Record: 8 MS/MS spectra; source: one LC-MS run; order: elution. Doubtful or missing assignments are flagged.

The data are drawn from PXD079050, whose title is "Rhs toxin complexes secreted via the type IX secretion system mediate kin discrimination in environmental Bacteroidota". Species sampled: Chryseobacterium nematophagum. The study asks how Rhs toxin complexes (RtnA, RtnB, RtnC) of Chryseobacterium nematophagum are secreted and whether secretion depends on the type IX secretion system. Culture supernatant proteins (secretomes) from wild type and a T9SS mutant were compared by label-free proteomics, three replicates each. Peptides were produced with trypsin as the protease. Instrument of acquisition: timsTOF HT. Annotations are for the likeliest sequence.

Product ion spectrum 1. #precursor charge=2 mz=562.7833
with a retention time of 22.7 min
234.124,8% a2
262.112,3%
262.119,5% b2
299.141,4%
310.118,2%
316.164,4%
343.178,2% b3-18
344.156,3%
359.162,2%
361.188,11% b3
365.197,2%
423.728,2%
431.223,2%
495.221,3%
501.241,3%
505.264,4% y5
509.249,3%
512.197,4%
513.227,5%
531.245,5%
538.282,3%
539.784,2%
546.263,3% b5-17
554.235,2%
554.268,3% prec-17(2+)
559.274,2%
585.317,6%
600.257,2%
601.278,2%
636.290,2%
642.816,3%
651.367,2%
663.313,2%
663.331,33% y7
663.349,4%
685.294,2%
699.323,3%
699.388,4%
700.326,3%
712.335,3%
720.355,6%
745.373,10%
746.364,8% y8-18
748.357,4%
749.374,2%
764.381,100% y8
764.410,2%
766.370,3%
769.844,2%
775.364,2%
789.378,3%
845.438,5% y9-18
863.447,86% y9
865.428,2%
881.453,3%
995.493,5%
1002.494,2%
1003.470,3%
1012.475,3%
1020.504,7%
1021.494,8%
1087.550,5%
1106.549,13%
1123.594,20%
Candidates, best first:
  NFVTTGAEASK | 90%
Formula: C48H77N13O18; Monoisotopic mass: 1123.5510 Da; Error: +1.0 ppm; Residues the ladder does not order: N1-F2, T5-G6, A7-K11

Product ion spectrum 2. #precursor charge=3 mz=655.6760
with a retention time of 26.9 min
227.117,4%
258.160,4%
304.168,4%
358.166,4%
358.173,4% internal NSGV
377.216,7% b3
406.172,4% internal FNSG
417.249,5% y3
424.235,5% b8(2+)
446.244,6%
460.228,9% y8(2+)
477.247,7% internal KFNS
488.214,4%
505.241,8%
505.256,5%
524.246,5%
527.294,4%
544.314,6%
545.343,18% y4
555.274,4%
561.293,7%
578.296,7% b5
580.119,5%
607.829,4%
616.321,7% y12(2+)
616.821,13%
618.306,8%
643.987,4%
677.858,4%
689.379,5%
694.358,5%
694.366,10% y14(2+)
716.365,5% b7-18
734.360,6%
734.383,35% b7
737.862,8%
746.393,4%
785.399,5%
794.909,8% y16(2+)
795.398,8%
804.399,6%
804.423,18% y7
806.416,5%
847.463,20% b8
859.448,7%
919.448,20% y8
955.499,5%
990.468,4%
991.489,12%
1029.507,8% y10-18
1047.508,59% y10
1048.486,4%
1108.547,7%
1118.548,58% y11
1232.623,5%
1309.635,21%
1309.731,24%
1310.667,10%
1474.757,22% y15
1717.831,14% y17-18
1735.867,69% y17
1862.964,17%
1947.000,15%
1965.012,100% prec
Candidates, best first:
  TKFNSGVIAGADGSDKIER | 99%
Formula: C83H137N25O30; Monoisotopic mass: 1963.9963 Da; Error: +5.0 ppm; Residues the ladder does not order: T1-K2, G6-V7, G10-A11, G13-D15, I17-R19

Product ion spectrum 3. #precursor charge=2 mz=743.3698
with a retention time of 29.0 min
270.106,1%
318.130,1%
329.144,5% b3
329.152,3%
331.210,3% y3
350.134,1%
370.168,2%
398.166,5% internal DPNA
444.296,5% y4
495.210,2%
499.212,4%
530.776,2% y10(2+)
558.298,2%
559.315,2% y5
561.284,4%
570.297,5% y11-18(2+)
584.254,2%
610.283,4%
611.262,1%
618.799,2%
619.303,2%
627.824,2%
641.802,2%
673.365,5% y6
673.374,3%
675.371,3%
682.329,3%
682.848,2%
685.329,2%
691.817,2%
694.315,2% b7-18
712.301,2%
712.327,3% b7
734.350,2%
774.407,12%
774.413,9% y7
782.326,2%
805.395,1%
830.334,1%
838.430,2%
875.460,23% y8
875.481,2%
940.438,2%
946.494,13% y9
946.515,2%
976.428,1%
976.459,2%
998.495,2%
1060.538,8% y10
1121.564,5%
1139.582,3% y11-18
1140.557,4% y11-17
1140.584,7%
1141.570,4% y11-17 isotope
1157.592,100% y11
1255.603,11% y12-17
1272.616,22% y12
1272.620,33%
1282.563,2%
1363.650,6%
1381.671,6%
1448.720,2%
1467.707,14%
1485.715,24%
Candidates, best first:
  NVDPNATTNDLGVR | 99%
Formula: C60H100N20O24; Monoisotopic mass: 1484.7219 Da; Error: +2.1 ppm; Residues the ladder does not order: N1-V2, G12-R14

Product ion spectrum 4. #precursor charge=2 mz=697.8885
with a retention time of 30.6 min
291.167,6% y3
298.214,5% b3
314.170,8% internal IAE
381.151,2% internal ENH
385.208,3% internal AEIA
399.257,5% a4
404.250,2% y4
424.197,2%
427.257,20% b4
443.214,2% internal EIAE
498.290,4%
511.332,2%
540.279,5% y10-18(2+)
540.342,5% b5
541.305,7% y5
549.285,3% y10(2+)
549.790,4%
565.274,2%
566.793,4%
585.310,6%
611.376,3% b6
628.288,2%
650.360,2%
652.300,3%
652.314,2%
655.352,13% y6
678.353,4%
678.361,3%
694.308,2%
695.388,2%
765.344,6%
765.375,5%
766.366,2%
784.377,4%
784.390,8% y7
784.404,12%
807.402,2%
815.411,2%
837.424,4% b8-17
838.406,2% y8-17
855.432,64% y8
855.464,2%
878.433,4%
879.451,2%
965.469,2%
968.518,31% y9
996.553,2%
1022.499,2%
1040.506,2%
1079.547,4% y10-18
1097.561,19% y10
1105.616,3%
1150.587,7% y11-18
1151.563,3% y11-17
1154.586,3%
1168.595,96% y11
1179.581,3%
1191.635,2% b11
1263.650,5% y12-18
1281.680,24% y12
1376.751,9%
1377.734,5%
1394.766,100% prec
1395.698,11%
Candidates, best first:
  IIAEIAENHLSGK | 99%
Formula: C61H103N17O20; Monoisotopic mass: 1393.7565 Da; Error: +4.2 ppm; Residues the ladder does not order: G12-K13

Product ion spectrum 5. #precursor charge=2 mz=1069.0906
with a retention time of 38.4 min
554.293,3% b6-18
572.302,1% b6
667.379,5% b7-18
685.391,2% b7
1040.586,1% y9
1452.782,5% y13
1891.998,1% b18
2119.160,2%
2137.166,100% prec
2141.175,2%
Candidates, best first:
  TGQLATIPISDQGRNPIEVK | 30%
  TGQIATIPISDQGRNPIEVK | 30%
  anything else | 40%
These differ only by I and L, which have the same mass.

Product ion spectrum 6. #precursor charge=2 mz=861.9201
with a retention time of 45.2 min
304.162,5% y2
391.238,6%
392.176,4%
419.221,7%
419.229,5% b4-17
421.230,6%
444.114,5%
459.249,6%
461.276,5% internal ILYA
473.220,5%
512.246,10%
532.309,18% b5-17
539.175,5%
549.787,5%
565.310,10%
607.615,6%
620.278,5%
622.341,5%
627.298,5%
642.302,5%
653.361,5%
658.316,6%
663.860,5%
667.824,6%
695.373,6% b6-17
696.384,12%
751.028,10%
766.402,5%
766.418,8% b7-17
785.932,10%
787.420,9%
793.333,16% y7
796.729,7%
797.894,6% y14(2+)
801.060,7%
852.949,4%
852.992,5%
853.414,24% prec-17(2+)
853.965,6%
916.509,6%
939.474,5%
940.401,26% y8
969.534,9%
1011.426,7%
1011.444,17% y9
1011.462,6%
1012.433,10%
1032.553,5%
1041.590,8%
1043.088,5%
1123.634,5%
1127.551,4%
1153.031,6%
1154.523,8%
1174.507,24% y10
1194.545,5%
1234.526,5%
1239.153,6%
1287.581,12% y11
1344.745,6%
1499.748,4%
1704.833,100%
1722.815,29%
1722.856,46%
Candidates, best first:
  QPPILYAFSSEGEER | 99%
Formula: C77H115N19O26; Monoisotopic mass: 1721.8261 Da; Error: -0.2 ppm; Source protein: Cell surface protein SprA (sprA, A0A3M7TB84); Residues the ladder does not order: P2-I4, S9-E13, E14-R15

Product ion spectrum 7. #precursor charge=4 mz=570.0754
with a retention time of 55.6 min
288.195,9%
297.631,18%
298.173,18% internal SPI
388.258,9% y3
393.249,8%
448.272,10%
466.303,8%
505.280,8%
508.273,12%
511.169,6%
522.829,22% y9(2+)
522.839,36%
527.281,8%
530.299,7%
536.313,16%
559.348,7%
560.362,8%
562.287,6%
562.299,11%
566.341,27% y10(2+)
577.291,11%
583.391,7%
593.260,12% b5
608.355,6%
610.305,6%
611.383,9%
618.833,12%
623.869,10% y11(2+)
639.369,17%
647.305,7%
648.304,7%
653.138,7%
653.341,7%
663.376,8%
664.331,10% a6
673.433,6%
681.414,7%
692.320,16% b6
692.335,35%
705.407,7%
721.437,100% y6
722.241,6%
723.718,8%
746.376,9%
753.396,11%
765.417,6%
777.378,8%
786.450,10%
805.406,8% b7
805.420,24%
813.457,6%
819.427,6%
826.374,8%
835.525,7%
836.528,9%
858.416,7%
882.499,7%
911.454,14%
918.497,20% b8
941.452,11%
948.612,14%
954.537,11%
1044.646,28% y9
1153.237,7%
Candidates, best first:
  DKGYEVLLLDSPIIPHVIQK | 90%
Formula: C106H173N25O30; Monoisotopic mass: 2276.2780 Da; Error: -2.4 ppm; Source protein: Chaperone protein HtpG (htpG, A0A3M7TIL3); Residues the ladder does not order: D1-E5, P12-I14, P15-V17, I18-K20

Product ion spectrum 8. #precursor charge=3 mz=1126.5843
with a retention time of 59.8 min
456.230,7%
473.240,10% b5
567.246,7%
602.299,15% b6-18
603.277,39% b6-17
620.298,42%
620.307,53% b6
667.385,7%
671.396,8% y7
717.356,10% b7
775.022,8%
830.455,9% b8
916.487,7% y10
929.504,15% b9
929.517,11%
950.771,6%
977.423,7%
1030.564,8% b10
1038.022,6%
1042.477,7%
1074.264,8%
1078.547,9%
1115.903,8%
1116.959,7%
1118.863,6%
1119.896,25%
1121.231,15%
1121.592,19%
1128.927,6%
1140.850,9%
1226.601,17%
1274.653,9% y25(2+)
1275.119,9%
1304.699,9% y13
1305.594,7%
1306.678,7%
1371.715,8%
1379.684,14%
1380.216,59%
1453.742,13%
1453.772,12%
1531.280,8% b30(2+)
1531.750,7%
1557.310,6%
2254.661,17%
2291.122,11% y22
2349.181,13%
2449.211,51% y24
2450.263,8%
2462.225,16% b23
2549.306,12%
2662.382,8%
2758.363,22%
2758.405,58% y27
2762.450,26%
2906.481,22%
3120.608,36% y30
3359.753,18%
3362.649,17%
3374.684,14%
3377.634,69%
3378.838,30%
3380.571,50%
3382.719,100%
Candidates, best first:
  SGLTNFPIVTGDMNVGDNKLFLQGMGGPSIGIK | 90%
Formula: C149H241N39O46S2; Monoisotopic mass: 3376.7159 Da; Error: +4.5 ppm; Source protein: DUF4270 family protein (D1632_15710, A0A3M7L9W1); Residues the ladder does not order: S1-L3, T4-N5, D12-L20, F21-Q23, G24-G26, G27-I30, G31-K33